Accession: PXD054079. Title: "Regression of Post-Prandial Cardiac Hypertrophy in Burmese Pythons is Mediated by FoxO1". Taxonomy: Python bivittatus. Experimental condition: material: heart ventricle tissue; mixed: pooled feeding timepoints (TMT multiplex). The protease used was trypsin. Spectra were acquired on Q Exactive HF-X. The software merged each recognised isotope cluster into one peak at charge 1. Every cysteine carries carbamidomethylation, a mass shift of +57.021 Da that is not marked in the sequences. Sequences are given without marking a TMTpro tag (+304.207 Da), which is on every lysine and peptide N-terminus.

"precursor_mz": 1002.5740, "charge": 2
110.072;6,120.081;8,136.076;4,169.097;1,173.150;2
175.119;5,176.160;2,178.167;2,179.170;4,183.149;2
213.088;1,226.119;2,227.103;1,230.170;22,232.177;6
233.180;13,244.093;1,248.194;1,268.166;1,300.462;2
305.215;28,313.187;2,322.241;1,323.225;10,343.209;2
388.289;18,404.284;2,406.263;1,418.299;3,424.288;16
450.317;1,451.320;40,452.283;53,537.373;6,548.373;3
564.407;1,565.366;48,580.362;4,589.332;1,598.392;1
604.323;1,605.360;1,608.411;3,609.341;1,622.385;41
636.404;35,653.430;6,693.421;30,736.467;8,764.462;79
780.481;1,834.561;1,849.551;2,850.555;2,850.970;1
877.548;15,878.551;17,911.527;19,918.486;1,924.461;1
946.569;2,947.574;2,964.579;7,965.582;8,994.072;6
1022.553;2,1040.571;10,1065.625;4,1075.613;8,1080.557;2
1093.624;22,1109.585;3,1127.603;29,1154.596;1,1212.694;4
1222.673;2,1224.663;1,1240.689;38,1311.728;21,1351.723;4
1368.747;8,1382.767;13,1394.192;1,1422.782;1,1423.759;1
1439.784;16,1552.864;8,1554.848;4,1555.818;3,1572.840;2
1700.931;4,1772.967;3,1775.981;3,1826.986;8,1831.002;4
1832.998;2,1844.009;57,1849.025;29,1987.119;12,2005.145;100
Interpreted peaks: 120.08 [immonium F]; 305.22 [cleaved tag]; 313.19 [internal LAQ]; 424.29 [a1]; 451.32 [y1]; 452.28 [b1]; 537.37 [a2]; 565.37 [b2]; 605.36 [y3-NH3]; 608.41 [a3]; 622.39 [y3]; 636.40 [b3]; 693.42 [y4]; 736.47 [a4]; 764.46 [b4]; 849.55 [a5]; 850.56 [a5+i]; 877.55 [b5]; 911.53 [y6]; 946.57 [b6-H2O]; 964.58 [b6]; 965.58 [b6+i]; 1022.55 [y7-H2O]; 1040.57 [y7]; 1065.63 [a7]; 1075.61 [b7-H2O]; 1093.62 [b7]; 1109.59 [y8-H2O]; 1127.60 [y8]; 1212.69 [a8]; 1222.67 [b8-H2O]; 1240.69 [b8]; 1311.73 [b9]; 1351.72 [y10-NH3]; 1368.75 [y10]; 1382.77 [b10]; 1439.78 [b11]; 1552.86 [y12]
Leading candidate: FLAQLSEFAAGNK
Certainty: 0.99
Mods: only the fixed ones; Molecular formula: C80[13C]14H148N18[15N]4O25; Matched intensity: 62%; Taxon: Python bivittatus; Precursor neutral mass: 2003.133 Da